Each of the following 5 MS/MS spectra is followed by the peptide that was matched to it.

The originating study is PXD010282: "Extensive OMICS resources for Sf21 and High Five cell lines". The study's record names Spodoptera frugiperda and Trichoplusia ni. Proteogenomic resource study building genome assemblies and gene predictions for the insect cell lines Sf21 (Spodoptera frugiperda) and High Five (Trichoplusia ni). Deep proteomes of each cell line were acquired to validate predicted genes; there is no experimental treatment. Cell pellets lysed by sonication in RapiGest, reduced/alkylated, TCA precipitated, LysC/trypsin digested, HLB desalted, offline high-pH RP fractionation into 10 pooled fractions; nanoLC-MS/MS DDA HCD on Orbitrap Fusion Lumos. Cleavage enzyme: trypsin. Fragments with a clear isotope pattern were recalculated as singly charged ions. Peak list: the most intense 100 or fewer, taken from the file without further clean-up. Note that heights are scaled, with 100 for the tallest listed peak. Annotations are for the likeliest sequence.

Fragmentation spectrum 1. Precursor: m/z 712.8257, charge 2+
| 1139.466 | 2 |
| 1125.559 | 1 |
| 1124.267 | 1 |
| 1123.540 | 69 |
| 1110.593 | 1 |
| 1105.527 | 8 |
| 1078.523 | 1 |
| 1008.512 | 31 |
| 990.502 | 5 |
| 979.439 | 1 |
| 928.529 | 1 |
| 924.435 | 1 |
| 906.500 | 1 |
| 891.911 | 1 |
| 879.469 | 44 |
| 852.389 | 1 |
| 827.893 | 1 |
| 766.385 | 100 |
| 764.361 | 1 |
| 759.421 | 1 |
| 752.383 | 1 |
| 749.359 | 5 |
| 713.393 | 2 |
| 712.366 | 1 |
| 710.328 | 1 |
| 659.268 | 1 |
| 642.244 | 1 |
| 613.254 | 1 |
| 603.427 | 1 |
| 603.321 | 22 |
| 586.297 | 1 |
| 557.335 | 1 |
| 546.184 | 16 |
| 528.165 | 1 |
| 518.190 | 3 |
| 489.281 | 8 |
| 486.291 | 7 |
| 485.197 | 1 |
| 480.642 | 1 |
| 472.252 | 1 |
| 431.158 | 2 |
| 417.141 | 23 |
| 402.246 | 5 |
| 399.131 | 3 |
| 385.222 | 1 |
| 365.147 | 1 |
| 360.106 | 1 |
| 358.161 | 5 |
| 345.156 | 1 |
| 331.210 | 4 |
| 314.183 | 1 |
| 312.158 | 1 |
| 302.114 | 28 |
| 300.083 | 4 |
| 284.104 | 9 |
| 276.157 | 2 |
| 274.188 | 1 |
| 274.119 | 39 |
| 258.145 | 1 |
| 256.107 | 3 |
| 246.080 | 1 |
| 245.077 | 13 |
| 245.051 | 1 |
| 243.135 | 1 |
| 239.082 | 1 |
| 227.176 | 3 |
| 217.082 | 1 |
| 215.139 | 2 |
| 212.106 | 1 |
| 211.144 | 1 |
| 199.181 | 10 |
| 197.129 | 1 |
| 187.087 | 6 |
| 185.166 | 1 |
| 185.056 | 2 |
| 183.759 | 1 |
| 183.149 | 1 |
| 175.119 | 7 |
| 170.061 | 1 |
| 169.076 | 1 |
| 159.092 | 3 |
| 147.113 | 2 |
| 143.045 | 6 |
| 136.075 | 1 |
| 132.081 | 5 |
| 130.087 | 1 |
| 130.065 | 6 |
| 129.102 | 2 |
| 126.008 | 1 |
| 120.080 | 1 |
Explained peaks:
- 136.08: imm Y
- 159.09: imm W
- 175.12: y(1)
- 215.14: internal-EI-CO
- 217.08: internal-DE-CO
- 243.14: internal-EI
- 245.08: internal-DE
- 246.08: internal-DE iso1
- 274.12: a(2)
- 274.19: y(2)
- 284.10: b(2)-H2O
- 302.11: b(2)
- 314.18: y(3)-NH3
- 331.21: y(3)
- 358.16: internal-DEI
- 365.15: internal-YNS
- 385.22: y(4)-NH3
- 399.13: b(3)-H2O
- 402.25: y(4)
- 417.14: b(3)
- 431.16: internal-WDE
- 472.25: y(5)-NH3
- 489.28: y(5)
- 518.19: a(4)
- 546.18: b(4)
- 586.30: y(6)-NH3
- 603.32: y(6)
- 659.27: b(5)
- 749.36: y(7)-NH3
- 766.39: y(7)
- 879.47: y(8)
- 990.50: y(9)-H2O
- 1008.51: y(9)
- 1105.53: y(10)-H2O
- 1123.54: y(10)
Peptide call: DWDEIYNSAGVR [almost certain]
Backbone bonds with an ion: 10 of 11

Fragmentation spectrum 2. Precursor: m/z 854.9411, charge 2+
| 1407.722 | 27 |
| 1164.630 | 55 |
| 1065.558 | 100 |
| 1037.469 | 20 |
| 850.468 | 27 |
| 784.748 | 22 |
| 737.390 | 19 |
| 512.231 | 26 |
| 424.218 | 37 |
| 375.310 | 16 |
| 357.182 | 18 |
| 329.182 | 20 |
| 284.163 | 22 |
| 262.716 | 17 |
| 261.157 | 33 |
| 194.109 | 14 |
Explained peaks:
- 261.16: y(2)
- 284.16: b(3)-H2O
- 329.18: internal-QVT
- 424.22: y(3)
- 737.39: y(6)
- 850.47: y(7)
- 1065.56: y(9)
- 1164.63: y(10)
- 1407.72: y(12)
Peptide call: TSLDQVTNLAEIYNK [almost certain]
Backbone bonds with an ion: 7 of 14

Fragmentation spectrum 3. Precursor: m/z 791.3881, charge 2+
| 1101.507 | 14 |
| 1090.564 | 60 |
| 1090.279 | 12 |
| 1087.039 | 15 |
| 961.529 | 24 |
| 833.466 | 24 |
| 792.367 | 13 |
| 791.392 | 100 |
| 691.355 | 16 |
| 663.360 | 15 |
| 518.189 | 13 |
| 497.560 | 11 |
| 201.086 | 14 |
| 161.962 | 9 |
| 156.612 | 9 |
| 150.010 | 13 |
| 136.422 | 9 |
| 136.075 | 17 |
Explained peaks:
- 136.08: imm Y
- 201.09: b(2)
- 663.36: y(5)
- 691.36: y(11)²⁺
- 791.39: precursor²⁺
- 833.47: y(7)
- 961.53: y(8)
- 1090.56: y(9)
Peptide call: AEYQEQGISC[+57.0215]LRK [highly likely]
Backbone bonds with an ion: 5 of 12

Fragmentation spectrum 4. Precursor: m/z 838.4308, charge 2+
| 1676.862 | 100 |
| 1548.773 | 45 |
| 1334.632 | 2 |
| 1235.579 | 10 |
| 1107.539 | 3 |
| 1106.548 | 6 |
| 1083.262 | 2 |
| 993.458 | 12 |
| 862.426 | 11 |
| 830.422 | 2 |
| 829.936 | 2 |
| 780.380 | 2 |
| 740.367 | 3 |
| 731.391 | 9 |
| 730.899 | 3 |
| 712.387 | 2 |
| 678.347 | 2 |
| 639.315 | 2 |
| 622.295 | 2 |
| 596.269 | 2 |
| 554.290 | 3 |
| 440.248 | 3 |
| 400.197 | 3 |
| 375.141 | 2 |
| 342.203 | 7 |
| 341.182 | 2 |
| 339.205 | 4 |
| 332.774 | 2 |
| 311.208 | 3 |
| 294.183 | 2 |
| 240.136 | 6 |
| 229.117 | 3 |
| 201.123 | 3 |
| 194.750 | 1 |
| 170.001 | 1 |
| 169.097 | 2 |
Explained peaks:
- 201.12: a(2)
- 229.12: b(2)
- 342.20: b(3)
- 731.39: y(6)
- 862.43: y(7)
- 993.46: y(8)
- 1106.55: y(9)
- 1235.58: y(10)
- 1334.63: y(11)
Peptide call: LDIVELMMNNSQLR [almost certain]
Backbone bonds with an ion: 7 of 13

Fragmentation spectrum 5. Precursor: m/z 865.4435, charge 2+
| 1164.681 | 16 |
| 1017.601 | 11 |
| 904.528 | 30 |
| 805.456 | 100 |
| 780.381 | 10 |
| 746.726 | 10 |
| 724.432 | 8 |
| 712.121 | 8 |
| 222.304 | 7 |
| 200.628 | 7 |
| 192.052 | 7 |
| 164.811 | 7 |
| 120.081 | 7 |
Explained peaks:
- 120.08: imm F
- 805.46: y(7)
- 904.53: y(8)
- 1017.60: y(9)
- 1164.68: y(10)
Peptide call: SYGEEFLVPTGIYVR [highly likely]
Backbone bonds with an ion: 4 of 14